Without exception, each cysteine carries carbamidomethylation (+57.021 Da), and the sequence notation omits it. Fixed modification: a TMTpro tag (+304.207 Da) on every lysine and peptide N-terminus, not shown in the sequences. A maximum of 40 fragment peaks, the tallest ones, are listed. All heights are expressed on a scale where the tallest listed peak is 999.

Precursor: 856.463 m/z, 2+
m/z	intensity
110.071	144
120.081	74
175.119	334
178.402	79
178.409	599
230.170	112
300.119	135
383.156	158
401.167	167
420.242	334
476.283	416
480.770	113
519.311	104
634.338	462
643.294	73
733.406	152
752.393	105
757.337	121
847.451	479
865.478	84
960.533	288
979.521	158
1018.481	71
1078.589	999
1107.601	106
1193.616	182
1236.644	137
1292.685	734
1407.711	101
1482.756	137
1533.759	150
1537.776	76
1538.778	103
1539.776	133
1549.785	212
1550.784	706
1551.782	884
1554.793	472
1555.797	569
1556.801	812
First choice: DVDVNLFESTIR 99%
Modifications: only the fixed ones
Monoisotopic mass: 1710.9113 Da
Matched intensity: 46%
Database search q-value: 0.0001
Protein: Endoplasmic reticulum mannosyl-oligosaccharide 1,2-alpha-mannosidase (MAN1B1, Q9UKM7)
Interpreted peaks:
ion	m/z
immonium F	120.081
y(1)	175.119
b(1)	420.242
y(4)	476.283
b(2)	519.311
b(3)	634.338
b(4)	733.406
y(6)	752.393
b(5)	847.451
y(7)	865.478
b(6)	960.533
y(8)	979.521
y(9)	1078.589
b(7)	1107.601
y(10)	1193.616
b(8)	1236.644
y(11)	1292.685

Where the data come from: The sample material stems from Homo sapiens. Protease: trypsin. Fragmentation by HCD; spectra measured on Orbitrap Fusion Lumos.